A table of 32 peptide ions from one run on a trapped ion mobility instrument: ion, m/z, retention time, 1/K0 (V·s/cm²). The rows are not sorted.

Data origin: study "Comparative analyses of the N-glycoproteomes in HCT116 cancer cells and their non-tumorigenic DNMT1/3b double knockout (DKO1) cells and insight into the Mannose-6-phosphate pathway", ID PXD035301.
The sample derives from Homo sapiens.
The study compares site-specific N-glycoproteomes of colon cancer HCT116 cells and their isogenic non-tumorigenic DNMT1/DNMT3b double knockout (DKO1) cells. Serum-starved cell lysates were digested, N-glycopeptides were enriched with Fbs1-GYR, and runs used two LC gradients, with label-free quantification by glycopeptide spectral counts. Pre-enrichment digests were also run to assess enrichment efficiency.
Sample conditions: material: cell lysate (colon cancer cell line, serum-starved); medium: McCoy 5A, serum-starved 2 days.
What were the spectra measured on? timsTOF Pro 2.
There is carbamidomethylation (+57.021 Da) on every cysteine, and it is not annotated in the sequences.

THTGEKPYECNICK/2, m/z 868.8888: 8.1 min, 1/K0 1.055
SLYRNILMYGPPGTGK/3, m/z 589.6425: 24.5 min, 1/K0 0.904
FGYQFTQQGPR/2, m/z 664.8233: 23.8 min, 1/K0 0.950
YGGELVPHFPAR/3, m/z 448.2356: 26.2 min, 1/K0 0.815
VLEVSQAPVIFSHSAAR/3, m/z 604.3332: 30.6 min, 1/K0 0.932
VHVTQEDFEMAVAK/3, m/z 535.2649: 24.7 min, 1/K0 0.812
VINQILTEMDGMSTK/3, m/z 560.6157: 37.7 min, 1/K0 0.842
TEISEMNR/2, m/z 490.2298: 10.6 min, 1/K0 0.833
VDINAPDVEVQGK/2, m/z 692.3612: 24.6 min, 1/K0 0.991
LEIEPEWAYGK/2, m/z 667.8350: 33.6 min, 1/K0 0.951
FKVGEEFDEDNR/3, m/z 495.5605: 20.2 min, 1/K0 0.794
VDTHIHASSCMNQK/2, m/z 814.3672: 9.2 min, 1/K0 1.067
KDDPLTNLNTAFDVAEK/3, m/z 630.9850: 35.7 min, 1/K0 0.867
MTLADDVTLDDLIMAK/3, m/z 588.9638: 49.2 min, 1/K0 0.885
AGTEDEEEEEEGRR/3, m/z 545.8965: 4.7 min, 1/K0 0.818
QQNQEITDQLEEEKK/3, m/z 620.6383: 15.7 min, 1/K0 0.902
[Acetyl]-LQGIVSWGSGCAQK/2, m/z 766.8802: 45.1 min, 1/K0 1.079
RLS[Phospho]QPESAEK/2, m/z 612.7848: 7.6 min, 1/K0 0.922
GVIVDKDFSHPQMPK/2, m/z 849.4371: 22.2 min, 1/K0 1.100
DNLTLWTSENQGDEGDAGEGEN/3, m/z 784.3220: 37.3 min, 1/K0 0.881
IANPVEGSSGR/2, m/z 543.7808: 12.2 min, 1/K0 0.855
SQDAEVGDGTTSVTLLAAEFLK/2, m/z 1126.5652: 50.3 min, 1/K0 1.275
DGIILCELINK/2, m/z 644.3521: 42.2 min, 1/K0 0.929
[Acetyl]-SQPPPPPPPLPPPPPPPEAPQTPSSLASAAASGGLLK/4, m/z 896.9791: 49.0 min, 1/K0 1.173
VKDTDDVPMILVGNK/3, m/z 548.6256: 29.1 min, 1/K0 0.769
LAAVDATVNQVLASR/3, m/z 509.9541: 35.3 min, 1/K0 0.809
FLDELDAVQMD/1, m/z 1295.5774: 44.1 min, 1/K0 1.539
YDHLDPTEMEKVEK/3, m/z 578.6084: 20.6 min, 1/K0 0.899
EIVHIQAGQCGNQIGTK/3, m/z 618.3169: 18.9 min, 1/K0 0.855
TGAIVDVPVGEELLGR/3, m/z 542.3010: 41.7 min, 1/K0 0.852
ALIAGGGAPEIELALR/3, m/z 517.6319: 41.0 min, 1/K0 0.816
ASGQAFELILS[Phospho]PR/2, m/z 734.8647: 41.8 min, 1/K0 1.028